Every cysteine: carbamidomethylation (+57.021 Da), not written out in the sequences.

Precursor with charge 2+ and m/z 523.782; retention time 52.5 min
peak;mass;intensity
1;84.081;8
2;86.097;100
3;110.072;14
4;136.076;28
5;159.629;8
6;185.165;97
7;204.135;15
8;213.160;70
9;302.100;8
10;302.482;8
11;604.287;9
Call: VLVMGEDVGK, probability 90%
Elemental formula: C45H79N11O15S
Calculated mass: 1045.5478 Da
Bonds covered: 3 of 9
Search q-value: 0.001
Measured neutral mass: 1045.549 Da
Marked peaks:
86.097  L/I immonium
185.165  a2
213.160  b2
204.135  y2
604.287  y6
84.081  K-NH3 immonium
302.100  int GED

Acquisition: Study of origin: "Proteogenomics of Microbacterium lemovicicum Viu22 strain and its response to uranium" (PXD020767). Source organism: Microbacterium sp. LEw-1055. Experimental condition: strain: Viu22. The proteins had been digested by trypsin. Source instrument: Q Exactive HF.